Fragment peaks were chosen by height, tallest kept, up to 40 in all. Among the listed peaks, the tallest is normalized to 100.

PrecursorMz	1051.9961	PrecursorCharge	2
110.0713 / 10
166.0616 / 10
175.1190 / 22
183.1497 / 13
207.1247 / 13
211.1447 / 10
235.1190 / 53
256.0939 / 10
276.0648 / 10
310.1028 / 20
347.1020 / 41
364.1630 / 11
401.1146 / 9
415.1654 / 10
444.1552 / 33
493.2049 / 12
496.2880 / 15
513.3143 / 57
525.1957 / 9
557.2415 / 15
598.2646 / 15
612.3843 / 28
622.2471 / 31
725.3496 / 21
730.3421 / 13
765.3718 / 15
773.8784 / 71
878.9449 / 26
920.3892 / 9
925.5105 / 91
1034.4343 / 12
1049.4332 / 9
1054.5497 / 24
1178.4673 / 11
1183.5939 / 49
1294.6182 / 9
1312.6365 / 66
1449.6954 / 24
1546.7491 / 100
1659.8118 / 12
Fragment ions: 175.1190 -> y1 | 513.3143 -> y4 | 612.3843 -> y5 | 925.5105 -> y8 | 1054.5497 -> y9 | 1183.5939 -> y10 | 1312.6365 -> y11 | 1449.6954 -> y12 | 725.3496 -> y12^2 | 1546.7491 -> y13 | 773.8784 -> y13^2 | 878.9449 -> y15^2 | 347.1020 -> b3 | 444.1552 -> b4 | 557.2415 -> b5 | 920.3892 -> b8 | 1049.4332 -> b9 | 1178.4673 -> b10 | 496.2880 -> y4-NH3 | 1294.6182 -> y11-H2O | 765.3718 -> y13-NH3^2 | 183.1497 -> internal PL-CO | 207.1247 -> internal PH-CO | 211.1447 -> internal PL | 235.1190 -> internal PH | 276.0648 -> internal C[Carbamidomethyl]D | 364.1630 -> internal PHE | 493.2049 -> internal PHEE | 525.1957 -> internal HEEE | 622.2471 -> internal PHEEE | 110.0713 -> immonium H
Proposed sequence: AC[Carbamidomethyl]DPLPHEEEPSEVPQLR (confidence 0.99)
Mass error: +1.8 ppm
Backbone bonds with an ion: 11 of 17
Protein's organism: Homo sapiens
Observed mass: 2101.978 Da
Residues the ladder does not order: A1-D3, P11-E13, P15-L17

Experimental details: Sample source (organism): Homo sapiens. The sample: clinical group: histologically normal; time: adult; material: urinary bladder; extract: basic reversed-phase peptide fractionation; method: basic reversed-phase fractionation, LTQ Orbitrap Elite; fraction: 17. Fragmentation technique: HCD.